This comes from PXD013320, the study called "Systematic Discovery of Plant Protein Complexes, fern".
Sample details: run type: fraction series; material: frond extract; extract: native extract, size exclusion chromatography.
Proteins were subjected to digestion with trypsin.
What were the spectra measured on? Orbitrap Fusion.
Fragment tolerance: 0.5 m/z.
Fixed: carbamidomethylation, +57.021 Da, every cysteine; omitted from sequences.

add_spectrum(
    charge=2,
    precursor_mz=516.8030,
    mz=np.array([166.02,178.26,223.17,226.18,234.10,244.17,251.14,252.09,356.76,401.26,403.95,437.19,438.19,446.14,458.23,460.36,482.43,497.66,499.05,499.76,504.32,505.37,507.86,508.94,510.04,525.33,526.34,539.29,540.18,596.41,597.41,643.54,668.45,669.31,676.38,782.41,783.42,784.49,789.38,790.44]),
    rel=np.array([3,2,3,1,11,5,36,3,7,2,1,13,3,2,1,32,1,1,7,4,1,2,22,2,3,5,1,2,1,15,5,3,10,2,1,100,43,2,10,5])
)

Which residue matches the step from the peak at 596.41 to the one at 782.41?
The two peaks differ by 186.00; this matches tryptophan (W), residue mass 186.08.

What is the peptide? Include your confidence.
IHWAPALPK
Estimated probability: 99%
Other contenders: none

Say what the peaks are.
{"y(2)": 244.17, "y(5)": 525.33, "y(6)": 596.41, "y(7)": 782.41, "y(8)++": 460.36, "b(2)": 251.14, "b(3)": 437.19, "b(7)": 789.38, "b(2)-NH3": 234.10, "a(2)": 223.17, "precursor-H2O++": 507.86, "b(3) M+1": 438.19, "y(5) M+1": 526.34, "y(6) M+1": 597.41, "y(7) M+1": 783.42, "b(7) M+1": 790.44}

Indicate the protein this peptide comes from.
Acetyl-coenzyme A synthetase (KP509_20G073600, A0A8T2SH27), residues 697 to 705.

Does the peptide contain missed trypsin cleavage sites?
No, none.

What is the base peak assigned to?
mz=782.41; ion=y(7); description=the last 7 residues (WAPALPK), charge 1+